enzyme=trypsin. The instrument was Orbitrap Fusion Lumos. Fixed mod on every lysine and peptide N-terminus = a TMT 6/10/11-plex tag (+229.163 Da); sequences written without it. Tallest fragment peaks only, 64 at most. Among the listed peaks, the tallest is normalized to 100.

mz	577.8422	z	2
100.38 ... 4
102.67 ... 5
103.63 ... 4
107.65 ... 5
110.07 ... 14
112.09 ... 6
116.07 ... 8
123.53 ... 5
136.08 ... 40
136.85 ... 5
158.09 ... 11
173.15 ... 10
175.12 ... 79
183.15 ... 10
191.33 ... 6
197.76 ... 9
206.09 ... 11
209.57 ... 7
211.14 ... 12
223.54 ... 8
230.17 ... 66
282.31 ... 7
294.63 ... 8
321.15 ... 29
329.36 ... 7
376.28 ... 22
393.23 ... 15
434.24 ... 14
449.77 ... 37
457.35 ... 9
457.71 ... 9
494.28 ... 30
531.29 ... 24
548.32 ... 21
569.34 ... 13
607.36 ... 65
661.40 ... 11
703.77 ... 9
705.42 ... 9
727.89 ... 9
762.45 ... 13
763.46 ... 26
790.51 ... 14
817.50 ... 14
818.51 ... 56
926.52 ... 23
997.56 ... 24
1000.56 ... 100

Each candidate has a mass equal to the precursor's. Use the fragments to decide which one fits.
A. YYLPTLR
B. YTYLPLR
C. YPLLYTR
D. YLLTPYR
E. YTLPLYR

E

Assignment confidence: highly likely, 95%
Marked peaks: 112.09 (immonium R-NH3); 136.08 (immonium Y); 158.09 (y1-NH3); 175.12 (y1); 183.15 (internal LP-CO); 211.14 (internal LP); 230.17 (tag ion); 321.15 (y2-NH3); 393.23 (b1); 434.24 (y3-NH3); 494.28 (b2); 531.29 (y4-NH3); 548.32 (y4); 607.36 (b3); 661.40 (y5); 762.45 (y6); 817.50 (b5)